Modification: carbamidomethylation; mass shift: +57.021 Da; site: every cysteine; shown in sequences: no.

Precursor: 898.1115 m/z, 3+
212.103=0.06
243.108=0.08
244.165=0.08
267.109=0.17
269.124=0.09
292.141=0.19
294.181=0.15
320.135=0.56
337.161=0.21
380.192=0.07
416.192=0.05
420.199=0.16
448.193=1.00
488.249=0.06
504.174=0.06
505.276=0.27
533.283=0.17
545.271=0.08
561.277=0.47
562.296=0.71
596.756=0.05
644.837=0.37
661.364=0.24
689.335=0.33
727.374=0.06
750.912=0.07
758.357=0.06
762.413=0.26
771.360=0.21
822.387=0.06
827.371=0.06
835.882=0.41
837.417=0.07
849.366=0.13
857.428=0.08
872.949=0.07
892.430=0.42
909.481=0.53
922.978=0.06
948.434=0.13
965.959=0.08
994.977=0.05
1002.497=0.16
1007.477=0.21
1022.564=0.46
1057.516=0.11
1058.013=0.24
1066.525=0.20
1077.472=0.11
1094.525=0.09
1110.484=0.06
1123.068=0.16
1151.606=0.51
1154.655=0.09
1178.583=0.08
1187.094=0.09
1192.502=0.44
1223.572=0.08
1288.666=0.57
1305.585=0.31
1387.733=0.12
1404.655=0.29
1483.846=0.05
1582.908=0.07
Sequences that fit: {"(pyro)-QAHQIQCVEDLVHEIFTVGPNFK": "firm"}
Mods: cyclisation to pyroglutamate on the N-terminus; Calculated monoisotopic mass: 2691.3115 Da; Mass error: +0.4 ppm; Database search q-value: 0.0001; Protein: Large ribosomal subunit protein uL30 (RpL7, P32100); Protein positions: 184-206; Species: Drosophila melanogaster; Measured neutral mass: 2691.313 Da
Marked peaks: 212.103 (internal PN), 267.109 (internal HE), 269.124 (internal GPN), 292.141 (a3), 294.181 (y2), 320.135 (b3), 337.161 (internal AHQ), 380.192 (internal HEI), 416.192 (internal GPNF), 420.199 (a4), 448.193 (b4), 488.249 (y4-NH3), 504.174 (internal CVED), 505.276 (y4), 533.283 (a5), 545.271 (y5-NH3), 561.277 (b5), 562.296 (y5), 596.756 (b10 2+), 644.837 (y11 2+), 661.364 (y6), 689.335 (b6), 750.912 (y13 2+), 762.413 (y7), 771.360 (b13 2+), 827.371 (b14-NH3 2+), 835.882 (b14 2+), 837.417 (y21 3+), 849.366 (b7), 872.949 (y15 2+), 892.430 (b15 2+), 909.481 (y8), 948.434 (b8), 965.959 (b16 2+), 1002.497 (y17 2+), 1007.477 (b17-H2O 2+), 1022.564 (y9), 1058.013 (y18-NH3 2+), 1066.525 (y18 2+), 1077.472 (b9), 1094.525 (b19 2+), 1123.068 (y19 2+), 1151.606 (y10), 1178.583 (y20-NH3 2+), 1187.094 (y20 2+), 1192.502 (b10), 1288.666 (y11), 1305.585 (b11), 1387.733 (y12), 1404.655 (b12)

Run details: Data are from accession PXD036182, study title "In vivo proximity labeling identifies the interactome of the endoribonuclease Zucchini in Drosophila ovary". Organism(s): Drosophila melanogaster. Protein digestion was performed with trypsin. Setup: Orbitrap Eclipse, HCD.